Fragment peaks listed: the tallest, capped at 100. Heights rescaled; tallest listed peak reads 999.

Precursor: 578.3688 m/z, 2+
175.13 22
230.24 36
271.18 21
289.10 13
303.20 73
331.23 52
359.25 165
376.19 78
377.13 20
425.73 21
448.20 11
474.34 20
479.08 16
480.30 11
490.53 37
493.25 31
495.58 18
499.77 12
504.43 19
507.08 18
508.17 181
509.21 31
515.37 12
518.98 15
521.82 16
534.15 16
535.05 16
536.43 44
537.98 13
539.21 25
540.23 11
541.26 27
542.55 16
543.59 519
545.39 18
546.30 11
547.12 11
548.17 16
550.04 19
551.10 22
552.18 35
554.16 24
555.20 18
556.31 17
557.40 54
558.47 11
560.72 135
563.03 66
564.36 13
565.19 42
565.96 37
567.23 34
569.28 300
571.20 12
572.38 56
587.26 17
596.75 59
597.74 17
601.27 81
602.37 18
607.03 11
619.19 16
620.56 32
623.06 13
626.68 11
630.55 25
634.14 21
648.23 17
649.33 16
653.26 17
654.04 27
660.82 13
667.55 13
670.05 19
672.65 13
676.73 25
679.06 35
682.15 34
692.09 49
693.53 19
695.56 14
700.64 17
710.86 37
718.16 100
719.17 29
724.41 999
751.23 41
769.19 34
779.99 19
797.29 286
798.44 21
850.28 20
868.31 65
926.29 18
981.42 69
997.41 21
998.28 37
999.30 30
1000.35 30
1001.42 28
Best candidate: (tmt)-EPILSVLR, high
Molecular formula: C50[13C]4H95N12[15N]O14 | Theoretical neutral mass: 1154.7226 Da | Mass error: +0.4 ppm | Bond coverage: 4 of 7 | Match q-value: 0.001 | Neutral mass: 1154.723 Da | Residues the ladder does not order: P2-S5
Marked peaks:
175.13: y1
359.25: b1
541.26: a3
551.10: b3-H2O
751.23: b5-H2O
769.19: b5
797.29: y7
798.44: y7 isotope
850.28: b6-H2O
868.31: b6
981.42: b7

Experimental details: organism=Mus musculus. Peptides were generated by digestion with trypsin. Precursors were fragmented using CID. MS2 resolution: low (0.5 m/z tolerance).